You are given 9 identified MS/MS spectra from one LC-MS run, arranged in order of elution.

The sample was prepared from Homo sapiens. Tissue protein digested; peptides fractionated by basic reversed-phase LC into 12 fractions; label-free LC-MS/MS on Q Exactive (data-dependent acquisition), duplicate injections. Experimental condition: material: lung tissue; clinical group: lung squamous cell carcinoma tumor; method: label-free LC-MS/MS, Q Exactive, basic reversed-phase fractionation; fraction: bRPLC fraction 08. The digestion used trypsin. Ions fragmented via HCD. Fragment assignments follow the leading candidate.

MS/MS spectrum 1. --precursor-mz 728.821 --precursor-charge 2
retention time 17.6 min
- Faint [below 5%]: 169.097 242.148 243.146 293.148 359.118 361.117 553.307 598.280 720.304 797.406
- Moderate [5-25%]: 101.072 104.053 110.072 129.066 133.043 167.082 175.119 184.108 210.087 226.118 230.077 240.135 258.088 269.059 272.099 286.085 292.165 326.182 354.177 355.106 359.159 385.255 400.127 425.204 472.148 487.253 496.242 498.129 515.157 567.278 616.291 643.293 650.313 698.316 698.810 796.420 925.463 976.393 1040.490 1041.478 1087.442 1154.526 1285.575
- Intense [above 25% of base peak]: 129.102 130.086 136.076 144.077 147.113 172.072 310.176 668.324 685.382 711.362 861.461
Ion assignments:
- y1, 147.113
- y2, 310.176
- y3, 425.204
- y4, 496.242
- y5, 567.278
- y6, 668.324
- y7, 796.420
- y8, 925.463
- y9, 1040.490
- y10, 1154.526
- y11, 1285.575
- y11++, 643.293
- b1, 172.072
- y1-H2O, 129.102
- y1-NH3, 130.086
- y2-H2O, 292.165
- y2-NH3, 293.148
- y6-H2O, 650.313
- b2-NH3, 286.085
- b3-NH3, 400.127
- b4-NH3, 515.157
- a1, 144.077
- precursor-NH3++, 720.304
- int(ND), 230.077
- int(NDE), 359.118
- int(TAAD), 359.159
- int(MND), 361.117
- imm(Q), 101.072
- imm(M), 104.053
- imm(Y), 136.076
Best match: [Carbamyl]-QMNDEKTAADYK, probability 0.99
Modifications: carbamylation on the N-terminus
Formula: C59H93N17O24S

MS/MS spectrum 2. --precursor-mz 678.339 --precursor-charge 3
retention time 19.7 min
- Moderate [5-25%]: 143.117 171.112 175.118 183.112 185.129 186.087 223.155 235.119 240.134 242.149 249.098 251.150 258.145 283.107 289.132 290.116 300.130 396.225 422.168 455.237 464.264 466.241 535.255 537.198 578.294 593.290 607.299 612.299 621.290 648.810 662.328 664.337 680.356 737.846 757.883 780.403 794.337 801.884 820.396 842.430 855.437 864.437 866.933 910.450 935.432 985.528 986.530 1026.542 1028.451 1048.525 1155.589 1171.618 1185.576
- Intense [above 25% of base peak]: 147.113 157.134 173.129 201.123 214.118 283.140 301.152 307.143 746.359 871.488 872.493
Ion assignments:
- y1, 147.113
- y2, 307.143
- y3, 422.168
- y4, 537.198
- y7, 794.337
- y9, 1028.451
- y11++, 621.290
- y13++, 746.359
- y15++, 866.933
- y15+++, 578.294
- y16++, 910.450
- y16+++, 607.299
- b2, 214.118
- b3, 301.152
- y2-H2O, 289.132
- y2-NH3, 290.116
- y13-NH3++, 737.846
- y14-NH3++, 801.884
- b3-H2O, 283.140
- b4-H2O, 396.225
- b6-NH3, 662.328
- b17-NH3++, 935.432
- int(IG-CO), 143.117
- int(IG), 171.112
- int(LS-CO), 173.129
- int(LS-H2O), 183.112
- int(LS), 201.123
- int(HI-CO), 223.155
- int(PH), 235.119
- int(SGI-H2O), 240.134
- int(LQ), 242.149
- int(HI), 251.150
- int(SGI), 258.145
- int(SLQH), 466.241
Best match: [Carbamyl]-GLSLQHIGRPHSGIDDC[Carbamidomethyl]K, probability 0.99
Modifications: carbamylation on the N-terminus and carbamidomethylation on C17
Formula: C84H137N29O28S

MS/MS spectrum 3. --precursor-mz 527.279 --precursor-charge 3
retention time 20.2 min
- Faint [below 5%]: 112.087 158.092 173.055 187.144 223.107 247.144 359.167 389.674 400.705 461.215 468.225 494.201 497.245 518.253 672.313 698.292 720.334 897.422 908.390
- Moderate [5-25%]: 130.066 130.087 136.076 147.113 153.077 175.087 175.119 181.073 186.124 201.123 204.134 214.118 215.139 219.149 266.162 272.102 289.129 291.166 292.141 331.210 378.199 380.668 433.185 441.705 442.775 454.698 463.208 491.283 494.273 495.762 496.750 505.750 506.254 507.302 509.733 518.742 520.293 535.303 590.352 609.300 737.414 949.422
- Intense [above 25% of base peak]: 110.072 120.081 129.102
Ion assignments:
- y1, 147.113
- y2, 204.134
- y3, 291.166
- y4, 378.199
- y5, 491.283
- y6, 590.352
- y7, 737.414
- y10++, 535.303
- b1, 181.073
- y1-H2O, 129.102
- y1-NH3, 130.087
- y2-H2O, 186.124
- b2-NH3, 292.141
- b4-NH3, 494.201
- b6-NH3, 698.292
- a1, 153.077
- imm(H), 110.072
- imm(F), 120.081
Best match: [Carbamyl]-HKSDFGKFVLSSGK, probability 0.99
Modifications: carbamylation on the N-terminus
Formula: C71H110N20O21

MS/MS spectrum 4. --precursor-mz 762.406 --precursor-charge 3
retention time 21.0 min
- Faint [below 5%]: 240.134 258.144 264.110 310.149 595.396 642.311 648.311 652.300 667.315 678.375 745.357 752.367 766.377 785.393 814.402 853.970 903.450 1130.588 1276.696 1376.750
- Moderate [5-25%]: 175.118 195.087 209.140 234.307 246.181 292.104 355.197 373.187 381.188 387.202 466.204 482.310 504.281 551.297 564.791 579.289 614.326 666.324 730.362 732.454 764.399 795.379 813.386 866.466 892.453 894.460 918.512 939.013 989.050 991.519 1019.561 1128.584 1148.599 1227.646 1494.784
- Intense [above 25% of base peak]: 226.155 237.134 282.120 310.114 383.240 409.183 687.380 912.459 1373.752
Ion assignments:
- y2, 246.181
- y3, 383.240
- y4, 482.310
- y5, 595.396
- y6, 732.454
- y8, 918.512
- y9, 1019.561
- y10, 1148.599
- y11, 1276.696
- y12, 1373.752
- y12++, 687.380
- y15++, 853.970
- y17++, 939.013
- b3, 310.114
- b4, 409.183
- b5, 466.204
- b6, 579.289
- b7, 666.324
- b8, 813.386
- b9, 912.459
- y10-H2O, 1130.588
- y12-H2O++, 678.375
- b3-H2O, 292.104
- b7-H2O, 648.311
- b8-H2O, 795.379
- b9-H2O, 894.460
- a3, 282.120
- a4, 381.188
- a6, 551.297
- a8, 785.393
- int(GH), 195.087
- int(HV-CO), 209.140
- int(PK), 226.155
- int(HV), 237.134
- int(KE-H2O), 240.134
- int(KE), 258.144
- int(PKE), 355.197
- int(PKETGE), 642.311
Best match: N[Deamidated]GHVGISFVPKETGEHLVHVK, probability 0.99
Modifications: deamidation on N1
Formula: C103H161N29O30

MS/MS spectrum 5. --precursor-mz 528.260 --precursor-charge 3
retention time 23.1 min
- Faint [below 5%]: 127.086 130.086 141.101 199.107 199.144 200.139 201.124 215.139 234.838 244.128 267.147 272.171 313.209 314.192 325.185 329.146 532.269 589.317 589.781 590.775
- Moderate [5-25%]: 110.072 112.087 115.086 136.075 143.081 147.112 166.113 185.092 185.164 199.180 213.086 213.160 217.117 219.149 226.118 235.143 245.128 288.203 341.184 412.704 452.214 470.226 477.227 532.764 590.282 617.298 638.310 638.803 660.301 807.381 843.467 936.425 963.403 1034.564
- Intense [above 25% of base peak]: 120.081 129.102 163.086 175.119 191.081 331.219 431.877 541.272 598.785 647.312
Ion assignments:
- y1, 175.119
- y2, 331.219
- y2++, 166.113
- y7++, 412.704
- y8++, 477.227
- y9++, 541.272
- y10++, 598.785
- y11++, 647.312
- y11+++, 431.877
- b1, 191.081
- y2-H2O, 313.209
- y2-NH3, 314.192
- y6-NH3, 660.301
- y9-H2O++, 532.269
- y9-NH3++, 532.764
- y10-H2O++, 589.781
- y11-H2O++, 638.310
- y11-NH3++, 638.803
- a1, 163.086
- int(PD-CO), 185.092
- int(PD), 213.086
- int(DK), 244.128
- int(PDK), 341.184
- int(PDKE), 470.226
- imm(R-NH3), 112.087
- imm(F), 120.081
Best match: [Carbamyl]-FVPDKEFSGSDRR, probability 0.99
Modifications: carbamylation on the N-terminus
Formula: C68H103N21O23

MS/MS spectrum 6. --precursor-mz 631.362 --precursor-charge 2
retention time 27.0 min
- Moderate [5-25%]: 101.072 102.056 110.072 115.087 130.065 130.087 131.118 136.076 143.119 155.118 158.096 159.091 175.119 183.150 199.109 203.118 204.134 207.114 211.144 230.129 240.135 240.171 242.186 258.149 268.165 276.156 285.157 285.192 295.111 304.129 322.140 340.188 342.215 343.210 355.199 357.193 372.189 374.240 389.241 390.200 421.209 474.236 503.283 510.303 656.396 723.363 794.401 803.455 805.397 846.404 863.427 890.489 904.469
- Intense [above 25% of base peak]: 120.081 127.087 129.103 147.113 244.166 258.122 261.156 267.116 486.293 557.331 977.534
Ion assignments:
- y1, 147.113
- y2, 276.156
- y3, 389.241
- y4, 486.293
- y5, 557.331
- y6, 656.396
- y7, 803.455
- y8, 890.489
- y9, 977.534
- b2, 285.192
- y1-NH3, 130.087
- y2-H2O, 258.149
- b2-NH3, 268.165
- b3-NH3, 355.199
- a1, 129.103
- int(PL-CO), 183.150
- int(PL), 211.144
- int(SSF-H2O), 304.129
- int(SSF), 322.140
- int(PLE), 340.188
- int(SSFV), 421.209
- imm(E), 102.056
- imm(F), 120.081
Best match: [Carbamyl]-IKSSFVAPLEK, probability 0.99
Modifications: carbamylation on the N-terminus
Formula: C58H96N14O17

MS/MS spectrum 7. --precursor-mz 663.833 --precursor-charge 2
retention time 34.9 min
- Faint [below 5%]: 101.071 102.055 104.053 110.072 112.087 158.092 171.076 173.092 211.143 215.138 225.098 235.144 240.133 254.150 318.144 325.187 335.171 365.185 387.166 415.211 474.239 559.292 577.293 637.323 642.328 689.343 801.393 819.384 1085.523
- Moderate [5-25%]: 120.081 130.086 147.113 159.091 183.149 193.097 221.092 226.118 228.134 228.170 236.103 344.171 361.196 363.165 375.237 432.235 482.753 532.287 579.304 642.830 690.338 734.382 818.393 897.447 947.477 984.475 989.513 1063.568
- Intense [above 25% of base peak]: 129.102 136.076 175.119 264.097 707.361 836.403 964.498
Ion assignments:
- y1, 175.119
- y2, 361.196
- y3, 432.235
- y4, 579.304
- y5, 707.361
- y6, 836.403
- y7, 964.498
- y7++, 482.753
- y8, 1063.568
- y8++, 532.287
- b2, 264.097
- b3, 363.165
- y1-NH3, 158.092
- y2-NH3, 344.171
- y3-NH3, 415.211
- y5-NH3, 690.338
- y6-H2O, 818.393
- y6-NH3, 819.384
- y7-NH3, 947.477
- b4-NH3, 474.239
- a2, 236.103
- a3, 335.171
- int(VK), 228.170
- imm(Q), 101.071
- imm(E), 102.055
- imm(R-NH3), 112.087
- imm(F), 120.081
- imm(Y), 136.076
- imm(W), 159.091
Best match: [Carbamyl]-GYVKEQFAWR, probability 0.99
Modifications: carbamylation on the N-terminus
Formula: C62H87N17O16

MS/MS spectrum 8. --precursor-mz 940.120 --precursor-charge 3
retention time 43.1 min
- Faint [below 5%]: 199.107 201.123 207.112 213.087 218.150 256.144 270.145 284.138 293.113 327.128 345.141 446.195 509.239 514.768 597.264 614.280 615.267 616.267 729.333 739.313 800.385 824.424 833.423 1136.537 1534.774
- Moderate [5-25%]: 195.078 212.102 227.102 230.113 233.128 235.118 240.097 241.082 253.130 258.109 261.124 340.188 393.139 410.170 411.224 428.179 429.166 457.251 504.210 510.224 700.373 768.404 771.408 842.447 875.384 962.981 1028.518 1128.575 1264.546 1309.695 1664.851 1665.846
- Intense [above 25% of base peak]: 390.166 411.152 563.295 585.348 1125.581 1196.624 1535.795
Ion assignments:
- y4, 457.251
- y5, 585.348
- y6, 700.373
- y7, 771.408
- y8, 842.447
- y9, 1028.518
- y9++, 514.768
- y10, 1125.581
- y10++, 563.295
- y11, 1196.624
- y12, 1309.695
- y14, 1535.795
- y14++, 768.404
- y15, 1664.851
- y17++, 962.981
- b2, 258.109
- b3, 345.141
- b4, 446.195
- b2-H2O, 240.097
- b2-NH3, 241.082
- b3-H2O, 327.128
- b4-H2O, 428.179
- b4-NH3, 429.166
- b6-H2O, 614.280
- b6-NH3, 615.267
- b8-H2O, 875.384
- b11-H2O, 1264.546
- a2, 230.113
- int(EP-CO), 199.107
- int(TV), 201.123
- int(NP), 212.102
- int(EP), 227.102
- int(PY-CO), 233.128
- int(PW-CO), 256.144
- int(PY), 261.124
- int(PW), 284.138
- int(YE), 293.113
- int(PEL), 340.188
- int(PYE), 390.166
- int(PELA), 411.224
- int(NPYE), 504.210
- b6-NH3 13C, 616.267
- y15 13C, 1665.846
Best match: QESTVSFNPYEPELAPWAADKGPQR as its M+1 isotope, probability 0.90
Modifications: none
Formula: C126H185N33O41

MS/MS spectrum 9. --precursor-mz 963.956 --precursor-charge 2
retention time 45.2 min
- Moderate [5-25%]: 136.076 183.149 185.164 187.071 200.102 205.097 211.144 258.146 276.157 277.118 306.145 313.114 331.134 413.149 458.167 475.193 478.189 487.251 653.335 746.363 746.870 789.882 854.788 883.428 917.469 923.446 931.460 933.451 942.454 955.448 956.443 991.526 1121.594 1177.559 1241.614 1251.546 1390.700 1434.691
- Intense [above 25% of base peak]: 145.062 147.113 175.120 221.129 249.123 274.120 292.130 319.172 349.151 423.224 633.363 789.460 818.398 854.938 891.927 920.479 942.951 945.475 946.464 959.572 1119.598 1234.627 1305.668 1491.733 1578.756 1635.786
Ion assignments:
- y1, 147.113
- y2, 276.157
- y3, 423.224
- y5, 633.363
- y6, 789.460
- y8, 959.572
- y9, 1119.598
- y10, 1234.627
- y11, 1305.668
- y11++, 653.335
- y12, 1434.691
- y13, 1491.733
- y13++, 746.363
- y14, 1578.756
- y14++, 789.882
- y15, 1635.786
- y15++, 818.398
- y16++, 891.927
- b1, 145.062
- b2, 292.130
- b3, 349.151
- y2-H2O, 258.146
- y16-NH3++, 883.428
- b2-H2O, 274.120
- b5-H2O, 475.193
- precursor-NH3++, 955.448
- int(PL-CO), 183.149
- int(GE), 187.071
- int(FG), 205.097
- int(PL), 211.144
- int(FE-CO), 249.123
- int(FE), 277.118
- y13++ 13C, 746.870
Best match: [Carbamyl]-TFGSGEADC[Carbamidomethyl]GLRPLFEK, probability 0.99
Modifications: carbamylation on the N-terminus and carbamidomethylation on C9
Formula: C83H127N23O28S